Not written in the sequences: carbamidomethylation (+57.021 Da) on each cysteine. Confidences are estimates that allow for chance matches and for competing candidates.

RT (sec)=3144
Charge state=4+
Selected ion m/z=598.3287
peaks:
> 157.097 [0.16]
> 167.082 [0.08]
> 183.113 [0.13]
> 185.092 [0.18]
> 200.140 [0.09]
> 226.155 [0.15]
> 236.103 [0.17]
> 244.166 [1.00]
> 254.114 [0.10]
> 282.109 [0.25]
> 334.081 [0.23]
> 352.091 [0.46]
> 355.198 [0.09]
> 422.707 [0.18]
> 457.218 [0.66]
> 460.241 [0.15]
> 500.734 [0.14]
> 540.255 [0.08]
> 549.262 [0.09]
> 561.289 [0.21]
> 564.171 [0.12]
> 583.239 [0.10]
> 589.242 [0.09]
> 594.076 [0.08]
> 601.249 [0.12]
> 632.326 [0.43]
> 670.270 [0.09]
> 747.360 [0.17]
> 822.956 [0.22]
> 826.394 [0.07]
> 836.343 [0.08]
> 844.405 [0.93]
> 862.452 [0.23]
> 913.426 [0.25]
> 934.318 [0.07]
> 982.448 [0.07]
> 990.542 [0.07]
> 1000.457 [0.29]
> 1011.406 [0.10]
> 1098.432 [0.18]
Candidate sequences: {"QVASMTKPTTIIEKN[+0.9840]GDTITIK": "low"}
Ions assigned: 200.140 [a_2], 594.076 [prec-NH3(4+)], 822.956 [y_15(2+)], 862.452 [y_8], 990.542 [y_9]

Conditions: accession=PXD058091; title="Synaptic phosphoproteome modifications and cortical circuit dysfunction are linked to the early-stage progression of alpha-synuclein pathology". Source species: Mus musculus. The sample: strain: C57; material: sensorimotor cortex homogenate; treatment: alpha-synuclein preformed fibrils; time: 3 months post-injection; extract: phosphopeptide enrichment (PolyMAC). The protease here was trypsin. Acquisition details: instrument Orbitrap Fusion Lumos, fragmentation HCD.